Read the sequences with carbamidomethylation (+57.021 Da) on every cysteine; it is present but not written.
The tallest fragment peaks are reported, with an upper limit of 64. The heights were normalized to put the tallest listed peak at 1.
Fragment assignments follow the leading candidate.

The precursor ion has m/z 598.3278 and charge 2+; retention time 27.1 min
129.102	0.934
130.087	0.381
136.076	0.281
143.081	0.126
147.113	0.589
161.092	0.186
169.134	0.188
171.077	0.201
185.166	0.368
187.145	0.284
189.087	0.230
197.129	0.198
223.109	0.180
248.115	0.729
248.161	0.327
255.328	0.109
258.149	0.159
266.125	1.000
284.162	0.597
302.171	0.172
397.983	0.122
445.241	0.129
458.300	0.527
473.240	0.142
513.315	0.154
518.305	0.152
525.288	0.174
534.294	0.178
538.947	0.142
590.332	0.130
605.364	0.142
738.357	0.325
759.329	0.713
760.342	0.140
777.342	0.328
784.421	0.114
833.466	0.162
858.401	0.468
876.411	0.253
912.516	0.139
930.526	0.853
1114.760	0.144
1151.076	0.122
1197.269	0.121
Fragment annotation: 147.11 y1 +K | 248.16 y2 +T | 458.30 y4 +PL | 605.36 y5 +F | 833.47 y7 +VE | 930.53 y8 +P | 534.29 y9++ +H | 266.13 b3 +GAH | 738.36 b7 | 129.10 y1-H2O | 130.09 y1-NH3 | 912.52 y8-H2O | 525.29 y9-H2O++ | 248.12 b3-H2O | 169.13 int PV-CO | 197.13 int PV | 473.24 int PVEF
Possible peptides:
#1 GAHPVEFPLTK 0.99
Modifications: none
Formula: C56H86N14O15
Calculated mass: 1194.6397 Da
Precursor mass error: +1.1 ppm
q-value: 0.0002
Neutral mass: 1194.641 Da
Order not shown by the fragments: G1-A2, V5-E6, P8-L9

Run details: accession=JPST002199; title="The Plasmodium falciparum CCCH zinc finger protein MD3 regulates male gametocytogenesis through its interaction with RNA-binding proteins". BioID proximity labelling in gametocytes, streptavidin enrichment of biotinylated proteins, then LC-MS/MS proteomics. Experimental condition: organism: Plasmodium falciparum. Peptides were produced with trypsin as the protease. Spectra were acquired by HCD fragmentation.